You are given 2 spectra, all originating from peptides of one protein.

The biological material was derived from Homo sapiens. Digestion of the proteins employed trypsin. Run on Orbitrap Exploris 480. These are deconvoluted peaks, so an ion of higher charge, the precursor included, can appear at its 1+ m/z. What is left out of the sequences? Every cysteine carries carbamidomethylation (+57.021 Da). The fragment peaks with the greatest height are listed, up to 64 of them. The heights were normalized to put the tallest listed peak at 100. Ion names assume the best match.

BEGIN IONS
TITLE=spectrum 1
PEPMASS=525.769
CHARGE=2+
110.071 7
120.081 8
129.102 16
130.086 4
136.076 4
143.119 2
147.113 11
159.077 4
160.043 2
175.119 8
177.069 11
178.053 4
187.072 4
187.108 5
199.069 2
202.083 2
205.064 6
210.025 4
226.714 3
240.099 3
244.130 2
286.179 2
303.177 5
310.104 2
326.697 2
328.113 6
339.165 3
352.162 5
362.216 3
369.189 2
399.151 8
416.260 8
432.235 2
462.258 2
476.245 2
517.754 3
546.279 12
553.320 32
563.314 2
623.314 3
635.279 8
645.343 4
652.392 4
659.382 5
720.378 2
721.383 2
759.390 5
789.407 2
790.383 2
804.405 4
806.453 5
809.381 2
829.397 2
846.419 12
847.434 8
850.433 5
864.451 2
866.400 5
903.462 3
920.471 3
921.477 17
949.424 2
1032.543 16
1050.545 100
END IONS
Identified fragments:
| m/z | ion |
|---|---|
| 110.071 | immonium H |
| 175.119 | y1 |
| 199.069 | b2 |
| 303.177 | y2 |
| 310.104 | b3-H2O |
| 326.697 | y5(2+) |
| 328.113 | b3 |
| 362.216 | y6(2+) |
| 399.151 | b4 |
| 416.260 | y3 |
| 553.320 | y4 |
| 635.279 | b6 |
| 652.392 | y5 |
Top candidate: [-17.0265]-QSEAVHLQR - high

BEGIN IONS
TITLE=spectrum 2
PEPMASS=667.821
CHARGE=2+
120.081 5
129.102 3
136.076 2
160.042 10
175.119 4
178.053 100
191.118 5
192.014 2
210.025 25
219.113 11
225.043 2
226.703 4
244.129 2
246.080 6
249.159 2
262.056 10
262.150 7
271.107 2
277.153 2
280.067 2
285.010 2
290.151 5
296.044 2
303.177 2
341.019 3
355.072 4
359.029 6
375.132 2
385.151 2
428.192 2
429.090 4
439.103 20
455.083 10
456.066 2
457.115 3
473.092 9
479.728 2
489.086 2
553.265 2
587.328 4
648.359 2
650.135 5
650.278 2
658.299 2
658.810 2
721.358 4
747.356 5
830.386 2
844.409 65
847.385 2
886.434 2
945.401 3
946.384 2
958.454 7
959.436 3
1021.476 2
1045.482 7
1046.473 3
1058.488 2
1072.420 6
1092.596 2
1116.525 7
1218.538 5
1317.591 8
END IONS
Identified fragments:
| m/z | ion |
|---|---|
| 120.081 | immonium F |
| 175.119 | y1 |
| 191.118 | a2 |
| 219.113 | b2 |
| 290.151 | b3 |
| 303.177 | y2 |
| 479.728 | y8(2+) |
| 587.328 | y5 |
| 658.810 | precursor-H2O(2+) |
| 747.356 | y6 |
| 844.409 | y7 |
| 958.454 | y8 |
| 1045.482 | y9 |
| 1116.525 | y10 |
Top candidate: FAASNPCGNIQR - fairly high

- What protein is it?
  Midasin (MDN1, Q9NU22).